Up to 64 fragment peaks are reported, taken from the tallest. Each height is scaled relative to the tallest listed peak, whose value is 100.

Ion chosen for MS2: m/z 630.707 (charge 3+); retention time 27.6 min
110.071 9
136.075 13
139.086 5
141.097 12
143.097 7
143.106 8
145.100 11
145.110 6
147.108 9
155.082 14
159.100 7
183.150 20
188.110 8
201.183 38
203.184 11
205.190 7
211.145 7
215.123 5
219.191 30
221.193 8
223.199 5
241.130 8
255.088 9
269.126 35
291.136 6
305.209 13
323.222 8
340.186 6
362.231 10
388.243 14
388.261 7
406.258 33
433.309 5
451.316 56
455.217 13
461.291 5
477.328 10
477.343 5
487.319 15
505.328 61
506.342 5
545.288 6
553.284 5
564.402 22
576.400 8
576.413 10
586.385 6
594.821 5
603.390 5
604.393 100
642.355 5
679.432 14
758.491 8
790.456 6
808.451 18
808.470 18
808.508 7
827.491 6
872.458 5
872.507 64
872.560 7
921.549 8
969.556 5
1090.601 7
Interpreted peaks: 155.08 = int PG | 183.15 = int PL-CO | 211.15 = int PL | 305.21 = tag ion | 340.19 = int PLE | 406.26 = b1 | 433.31 = y1-H2O | 451.32 = y1 | 477.33 = a2 | 487.32 = b2-H2O | 505.33 = b2 | 564.40 = y2 | 576.40 = a3 | 586.39 = b3-H2O | 604.39 = b3 | 679.43 = y3 | 790.46 = y4-H2O | 808.47 = y4 | 872.51 = b6 | 921.55 = y5 | 969.56 = b7
First choice: (+304.21)-TVVPGNPLEDIK(+304.21) - very strong, 99%
Modifications: an iTRAQ 8-plex tag on the N-terminus and an iTRAQ 8-plex tag on K12 | Molecular formula: C71[13C]14H144N20[15N]2O25 | Monoisotopic mass: 1889.1083 Da | Explained intensity: 54% | Observed mass: 1889.099 Da | Residues whose order the peaks leave open: P4-N6

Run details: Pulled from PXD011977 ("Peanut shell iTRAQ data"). The biological source of the sample is Arachis hypogaea. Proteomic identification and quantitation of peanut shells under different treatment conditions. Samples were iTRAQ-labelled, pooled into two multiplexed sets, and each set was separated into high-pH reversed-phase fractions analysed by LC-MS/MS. The sample: run type: fraction series; material: shell; extract: high-pH reversed-phase peptide fraction; itraq channels: mixed treatment conditions. Digest: trypsin. Instrument = TripleTOF 5600.